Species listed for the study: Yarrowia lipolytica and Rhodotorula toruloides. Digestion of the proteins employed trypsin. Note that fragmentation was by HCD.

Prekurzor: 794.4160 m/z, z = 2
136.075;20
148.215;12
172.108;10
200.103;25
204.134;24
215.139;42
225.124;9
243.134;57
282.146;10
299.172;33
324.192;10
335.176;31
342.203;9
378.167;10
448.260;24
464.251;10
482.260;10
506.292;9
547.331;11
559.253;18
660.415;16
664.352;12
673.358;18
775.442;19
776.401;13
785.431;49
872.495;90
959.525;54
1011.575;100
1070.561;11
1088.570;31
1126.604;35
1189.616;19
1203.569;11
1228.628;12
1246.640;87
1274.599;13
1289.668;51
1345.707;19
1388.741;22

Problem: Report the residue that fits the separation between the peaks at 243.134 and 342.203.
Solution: A residue mass of 99.068, that of valine (V), matches the observed gap of 99.069.

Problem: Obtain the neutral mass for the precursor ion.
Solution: From (m/z − 1.00728) × 2 we get 1586.817 Da.

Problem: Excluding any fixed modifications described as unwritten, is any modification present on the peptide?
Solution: No, none to report.

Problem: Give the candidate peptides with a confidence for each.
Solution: ELVGTESPDLVIMGK (prob. 99%)

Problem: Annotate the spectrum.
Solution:
- y2, 204.13
- a2, 215.14
- b2-18, 225.12
- b2, 243.13
- b3-18, 324.19
- y3, 335.18
- b3, 342.20
- y4, 448.26
- b5-18, 482.26
- y5, 547.33
- y6, 660.42
- y13-18(2+), 664.35
- y13(2+), 673.36
- y7, 775.44
- y8, 872.50
- y9, 959.53
- y10-18, 1070.56
- y10, 1088.57
- y11, 1189.62
- y12-18, 1228.63
- y12, 1246.64
- y13, 1345.71